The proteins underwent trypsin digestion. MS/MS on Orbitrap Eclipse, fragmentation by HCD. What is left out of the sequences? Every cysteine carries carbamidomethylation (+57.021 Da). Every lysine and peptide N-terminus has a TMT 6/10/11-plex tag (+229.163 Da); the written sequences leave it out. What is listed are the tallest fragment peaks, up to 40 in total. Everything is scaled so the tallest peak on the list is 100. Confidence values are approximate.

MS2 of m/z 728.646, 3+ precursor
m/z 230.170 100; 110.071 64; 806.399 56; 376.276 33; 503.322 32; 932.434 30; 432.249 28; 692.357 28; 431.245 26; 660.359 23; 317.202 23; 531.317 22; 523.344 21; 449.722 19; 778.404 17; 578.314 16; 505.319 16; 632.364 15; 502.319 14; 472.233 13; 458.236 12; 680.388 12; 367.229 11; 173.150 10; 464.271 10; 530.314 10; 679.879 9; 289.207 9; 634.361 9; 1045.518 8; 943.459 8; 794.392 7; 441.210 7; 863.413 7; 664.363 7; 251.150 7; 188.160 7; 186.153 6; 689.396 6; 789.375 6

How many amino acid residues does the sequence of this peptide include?
It has 13 residues.

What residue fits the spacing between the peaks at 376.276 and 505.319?
The gap equals 129.043 and corresponds to glutamate (E), which has a residue mass of 129.043.

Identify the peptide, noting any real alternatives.
1. SFNNNHLS(ph)S(ph)CEEK (confident, 99%)

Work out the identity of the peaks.
- 110.07: imm H
- 230.17: tag ion
- 289.21: a1+
- 317.20: b1+
- 376.28: y1+
- 464.27: b2+
- 472.23: b6++
- 505.32: y2+
- 578.31: b3+
- 634.36: y3+
- 664.36: a4+
- 692.36: b4+
- 778.40: a5+
- 789.38: b5-NH3+
- 794.39: y4+
- 806.40: b5+
- 863.41: y5-H3PO4+
- 943.46: b6+

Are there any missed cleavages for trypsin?
There are none.

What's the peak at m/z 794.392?
The annotation at m/z 794.392 is y4+, which stands for the last 4 residues (CEEK), charge 1+.

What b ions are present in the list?
b1, b2, b3, b4, b5 and b6.